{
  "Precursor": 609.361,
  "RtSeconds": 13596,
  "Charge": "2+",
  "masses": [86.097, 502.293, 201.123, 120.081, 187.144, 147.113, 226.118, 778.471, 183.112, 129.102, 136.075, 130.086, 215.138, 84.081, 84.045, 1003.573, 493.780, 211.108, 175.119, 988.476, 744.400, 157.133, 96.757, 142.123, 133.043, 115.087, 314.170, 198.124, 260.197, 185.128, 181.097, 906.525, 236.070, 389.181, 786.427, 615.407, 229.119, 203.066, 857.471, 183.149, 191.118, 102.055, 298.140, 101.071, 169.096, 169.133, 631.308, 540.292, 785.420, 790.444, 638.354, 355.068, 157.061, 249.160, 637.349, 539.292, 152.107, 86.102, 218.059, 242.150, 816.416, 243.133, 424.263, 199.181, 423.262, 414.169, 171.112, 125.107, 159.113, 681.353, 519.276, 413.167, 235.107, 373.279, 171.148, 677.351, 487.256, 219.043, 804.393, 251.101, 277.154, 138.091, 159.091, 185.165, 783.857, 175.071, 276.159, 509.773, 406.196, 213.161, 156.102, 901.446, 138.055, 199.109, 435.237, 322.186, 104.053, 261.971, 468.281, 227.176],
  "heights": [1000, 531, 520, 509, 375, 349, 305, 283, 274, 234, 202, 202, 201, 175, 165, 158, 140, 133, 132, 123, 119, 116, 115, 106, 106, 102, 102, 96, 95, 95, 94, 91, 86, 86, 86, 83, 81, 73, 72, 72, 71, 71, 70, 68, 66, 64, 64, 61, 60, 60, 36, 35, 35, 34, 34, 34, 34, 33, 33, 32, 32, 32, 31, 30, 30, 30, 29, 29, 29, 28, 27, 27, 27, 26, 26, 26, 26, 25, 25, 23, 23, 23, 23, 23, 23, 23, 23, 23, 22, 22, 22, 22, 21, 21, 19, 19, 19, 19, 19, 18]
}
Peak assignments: 147.11: y(1)+ | 260.20: y(2)+ | 373.28: y(3)+ | 615.41: y(5)+ | 778.47: y(6)+ | 906.53: y(7)+ | 1003.57: y(8)+ | 502.29: y(8)++ | 215.14: b(2)+ | 129.10: y(1)-H2O+ | 130.09: y(1)-NH3+ | 493.78: y(8)-NH3++ | 187.14: a(2)+ | 389.18: int(PQY) | 406.20: int(YLE) | 519.28: int(YLEL) | 631.31: int(PQYLE) | 84.05: imm. E-H2O | 84.08: imm. K-NH3 | 86.10: imm. L/I | 101.07: imm. Q | 102.06: imm. E | 136.08: imm. Y
Best candidate: LTPQYLELIK (prob. 99%)
Formula: C58H96N12O16
Theoretical neutral mass: 1216.7067 Da
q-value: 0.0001
Source protein: Band 7 domain-containing protein (TRIADDRAFT_38143, B3S634)
Protein positions: 275-284
Residues whose order the peaks leave open: L1-T2, L6-E7

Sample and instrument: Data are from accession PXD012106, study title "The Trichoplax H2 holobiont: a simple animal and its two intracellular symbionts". Material from Trichoplax sp. H2 was analysed. Experimental condition: material: whole animals. The digesting enzyme was trypsin. The mass spectrometer used was Q Exactive, with HCD as the fragmentation method.